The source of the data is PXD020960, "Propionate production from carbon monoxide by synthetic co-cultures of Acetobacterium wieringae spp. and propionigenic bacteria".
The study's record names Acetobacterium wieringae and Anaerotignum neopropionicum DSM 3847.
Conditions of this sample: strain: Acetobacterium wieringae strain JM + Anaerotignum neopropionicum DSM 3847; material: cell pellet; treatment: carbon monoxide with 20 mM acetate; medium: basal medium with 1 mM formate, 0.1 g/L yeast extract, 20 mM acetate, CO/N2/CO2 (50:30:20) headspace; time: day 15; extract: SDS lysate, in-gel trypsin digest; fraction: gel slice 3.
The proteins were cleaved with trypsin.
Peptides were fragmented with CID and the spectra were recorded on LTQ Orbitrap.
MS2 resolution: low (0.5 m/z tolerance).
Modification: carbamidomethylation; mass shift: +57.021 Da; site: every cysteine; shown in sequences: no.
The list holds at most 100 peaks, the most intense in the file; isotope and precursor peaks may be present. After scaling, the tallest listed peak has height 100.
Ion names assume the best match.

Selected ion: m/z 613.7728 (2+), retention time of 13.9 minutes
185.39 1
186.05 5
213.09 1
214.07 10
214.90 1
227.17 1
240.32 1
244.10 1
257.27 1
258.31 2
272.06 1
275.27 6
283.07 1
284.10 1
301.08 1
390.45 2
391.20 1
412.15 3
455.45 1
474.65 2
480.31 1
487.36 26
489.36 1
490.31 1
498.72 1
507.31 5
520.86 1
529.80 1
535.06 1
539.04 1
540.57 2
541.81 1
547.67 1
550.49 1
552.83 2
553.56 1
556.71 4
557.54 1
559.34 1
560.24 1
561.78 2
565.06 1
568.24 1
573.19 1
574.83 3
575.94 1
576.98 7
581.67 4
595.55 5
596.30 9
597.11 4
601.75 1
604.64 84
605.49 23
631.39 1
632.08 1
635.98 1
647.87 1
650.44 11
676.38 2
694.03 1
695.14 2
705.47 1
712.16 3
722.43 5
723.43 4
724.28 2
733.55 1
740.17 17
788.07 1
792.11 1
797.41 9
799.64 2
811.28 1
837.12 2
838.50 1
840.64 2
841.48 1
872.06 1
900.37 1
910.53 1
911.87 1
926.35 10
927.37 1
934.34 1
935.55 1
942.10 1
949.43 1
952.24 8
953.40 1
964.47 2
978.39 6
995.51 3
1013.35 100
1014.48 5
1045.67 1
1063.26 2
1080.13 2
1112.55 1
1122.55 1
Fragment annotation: 186.05 = a2; 214.07 = b2; 275.27 = y2; 412.15 = b4-H2O; 487.36 = y4; 507.31 = y8^2; 556.71 = y9^2; 604.64 = prec-H2O^2; 650.44 = y5; 712.16 = a6; 722.43 = b6-H2O; 740.17 = b6; 797.41 = y6; 926.35 = y7; 927.37 = y7 13C; 952.24 = b8; 953.40 = b8 13C; 995.51 = y8-H2O; 1013.35 = y8; 1014.48 = y8 13C
Interpretation: NVSEM(ox)YPDQK - 99%
Mods: oxidation on M5; Elemental formula: C51H79N13O20S; Explained intensity: 68%; Protein: Membrane lipoprotein TpN38(B) (CLNEO_12610, A0A136WFR7); Position in protein: 121-130; Observed mass: 1225.531 Da; Order not fixed by the main ion series: P7-D8, Q9-K10